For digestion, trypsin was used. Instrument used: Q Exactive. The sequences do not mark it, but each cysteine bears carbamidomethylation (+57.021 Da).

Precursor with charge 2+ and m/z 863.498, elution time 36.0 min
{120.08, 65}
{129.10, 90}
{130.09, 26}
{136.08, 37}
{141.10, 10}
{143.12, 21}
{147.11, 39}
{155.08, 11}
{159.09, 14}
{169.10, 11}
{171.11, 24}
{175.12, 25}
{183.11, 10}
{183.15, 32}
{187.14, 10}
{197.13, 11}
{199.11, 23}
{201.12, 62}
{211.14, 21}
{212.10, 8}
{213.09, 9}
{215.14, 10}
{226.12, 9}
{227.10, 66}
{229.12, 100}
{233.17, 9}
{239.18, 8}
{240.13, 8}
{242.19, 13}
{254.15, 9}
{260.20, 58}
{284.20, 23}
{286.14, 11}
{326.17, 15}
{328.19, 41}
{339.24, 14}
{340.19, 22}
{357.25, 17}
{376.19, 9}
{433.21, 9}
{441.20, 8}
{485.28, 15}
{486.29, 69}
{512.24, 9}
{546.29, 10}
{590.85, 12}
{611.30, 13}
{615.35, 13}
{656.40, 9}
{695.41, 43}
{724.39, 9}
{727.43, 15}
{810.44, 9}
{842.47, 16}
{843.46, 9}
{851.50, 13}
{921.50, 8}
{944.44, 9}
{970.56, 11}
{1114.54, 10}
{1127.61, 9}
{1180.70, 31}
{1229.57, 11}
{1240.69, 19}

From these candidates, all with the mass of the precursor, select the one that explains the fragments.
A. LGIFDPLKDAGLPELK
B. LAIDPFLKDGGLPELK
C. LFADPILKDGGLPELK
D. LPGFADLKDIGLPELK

The answer is A, LGIFDPLKDAGLPELK.

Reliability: secure, 99%
Peaks accounted for: y1 at 147.11, y2 at 260.20, y4 at 486.29, y6 at 656.40, y7 at 727.43, y8 at 842.47, y9 at 970.56, y11 at 1180.70, y11(2+) at 590.85, b2 at 171.11, b3 at 284.20, b5 at 546.29, b11 at 1127.61, b12 at 1240.69, y1-H2O at 129.10, y1-NH3 at 130.09, y2-H2O at 242.19, a2 at 143.12, internal DPL at 326.17, internal PLK at 339.24, internal LPE at 340.19, internal IFD at 376.19, internal GIFD at 433.21, immonium F at 120.08